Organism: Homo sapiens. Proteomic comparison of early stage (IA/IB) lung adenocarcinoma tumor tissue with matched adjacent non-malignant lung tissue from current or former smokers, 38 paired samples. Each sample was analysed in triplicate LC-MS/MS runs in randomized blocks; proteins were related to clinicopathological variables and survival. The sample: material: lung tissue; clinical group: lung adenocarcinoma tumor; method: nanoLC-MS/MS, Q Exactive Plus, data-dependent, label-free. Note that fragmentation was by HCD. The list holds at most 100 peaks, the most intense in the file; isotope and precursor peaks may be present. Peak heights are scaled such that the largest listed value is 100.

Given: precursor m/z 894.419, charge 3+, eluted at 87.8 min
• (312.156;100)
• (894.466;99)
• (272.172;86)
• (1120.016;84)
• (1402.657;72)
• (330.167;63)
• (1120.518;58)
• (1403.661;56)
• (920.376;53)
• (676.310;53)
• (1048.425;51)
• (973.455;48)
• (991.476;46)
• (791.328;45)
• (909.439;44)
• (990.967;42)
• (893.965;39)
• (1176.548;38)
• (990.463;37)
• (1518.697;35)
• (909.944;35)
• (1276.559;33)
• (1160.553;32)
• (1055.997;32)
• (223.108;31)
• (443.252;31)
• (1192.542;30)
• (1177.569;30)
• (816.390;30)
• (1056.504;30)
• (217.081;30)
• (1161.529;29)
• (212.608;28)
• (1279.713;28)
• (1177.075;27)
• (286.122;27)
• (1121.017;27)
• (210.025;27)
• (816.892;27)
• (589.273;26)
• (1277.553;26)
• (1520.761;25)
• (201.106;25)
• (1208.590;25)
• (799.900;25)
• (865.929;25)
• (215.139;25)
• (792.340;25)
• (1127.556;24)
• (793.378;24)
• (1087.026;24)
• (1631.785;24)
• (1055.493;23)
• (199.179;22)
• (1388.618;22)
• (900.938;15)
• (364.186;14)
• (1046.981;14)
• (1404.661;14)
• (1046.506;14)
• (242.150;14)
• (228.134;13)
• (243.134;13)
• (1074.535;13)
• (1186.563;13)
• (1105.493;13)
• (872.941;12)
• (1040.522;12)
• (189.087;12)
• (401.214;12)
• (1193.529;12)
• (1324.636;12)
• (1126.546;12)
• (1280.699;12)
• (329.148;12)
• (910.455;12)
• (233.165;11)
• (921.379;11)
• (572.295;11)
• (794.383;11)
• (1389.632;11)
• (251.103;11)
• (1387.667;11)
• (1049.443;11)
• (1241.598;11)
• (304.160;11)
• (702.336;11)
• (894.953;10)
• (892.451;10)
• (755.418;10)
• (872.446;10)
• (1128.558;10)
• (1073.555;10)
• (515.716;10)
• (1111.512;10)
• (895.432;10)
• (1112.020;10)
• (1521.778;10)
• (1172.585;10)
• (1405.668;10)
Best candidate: DTLLEEYSVLNKDIQEDSGMEPR (90%)
Formula: C113H181N29O44S
Backbone bonds with an ion: 17 of 22
Protein match: CAAX prenyl protease 1 homolog (ZMPSTE24, O75844)
Protein positions: 281-303
Order taken from the database: D1-T2, E6-Y7, N11-K12, G19-M20, P22-R23
Assigned peaks: 272.172: y2 | 401.214: y3 | 589.273: y5 | 676.310: y6 | 791.328: y7 | 920.376: y8 | 1048.425: y9 | 1161.529: y10 | 1276.559: y11 | 1518.697: y13 | 1631.785: y14 | 816.390: y14(2+) | 865.929: y15(2+) | 909.439: y16(2+) | 1055.493: y18(2+) | 1120.016: y19(2+) | 1176.548: y20(2+) | 217.081: b2 | 330.167: b3 | 443.252: b4 | 572.295: b5 | 1520.761: b13 | 1046.981: b18(2+) | 515.716: y9-H2O(2+) | 900.938: y16-NH3(2+) | 1046.506: y18-H2O(2+) | 1111.512: y19-NH3(2+) | 312.156: b3-H2O | 872.446: b15-H2O(2+) | 872.941: b15-NH3(2+) | 189.087: a2 | 215.139: internal TL | 223.108: internal YS-CO | 228.134: internal LN | 242.150: internal IQ | 243.134: internal LE | 251.103: internal YS | 816.892: y14(2+) isotope | 909.944: y16(2+) isotope | 921.379: y8 isotope | 1055.997: y18(2+) isotope | 1056.504: y18(2+) 2nd isotope | 1112.020: y19-NH3(2+) isotope | 1120.518: y19(2+) isotope | 1121.017: y19(2+) 2nd isotope | 1277.553: y11 isotope | 1521.778: b13 isotope